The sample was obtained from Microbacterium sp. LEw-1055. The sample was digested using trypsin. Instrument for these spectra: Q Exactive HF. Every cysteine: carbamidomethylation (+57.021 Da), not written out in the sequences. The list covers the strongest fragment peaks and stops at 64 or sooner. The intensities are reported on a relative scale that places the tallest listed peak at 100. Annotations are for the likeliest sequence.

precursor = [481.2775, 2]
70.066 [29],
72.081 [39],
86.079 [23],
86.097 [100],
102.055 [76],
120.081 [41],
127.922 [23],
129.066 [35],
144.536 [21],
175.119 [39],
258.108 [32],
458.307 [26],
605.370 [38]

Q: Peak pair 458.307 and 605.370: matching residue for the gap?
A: The observed gap, 147.063, agrees with the residue mass of phenylalanine (F), 147.068.

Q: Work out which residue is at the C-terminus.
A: R = arginine.

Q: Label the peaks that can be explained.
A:
86.097: Imm-L/I
102.055: Imm-E
120.081: Imm-F
72.081: Imm-V
175.119: y1
605.370: y5
129.066: b2
258.108: b3
458.307: y4

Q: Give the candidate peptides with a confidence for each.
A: AGEVFVAIR (99%)

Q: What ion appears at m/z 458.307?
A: That's y4 at m/z 458.307, in other words the last 4 residues (VAIR), charge 1+.

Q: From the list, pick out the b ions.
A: b2 and b3.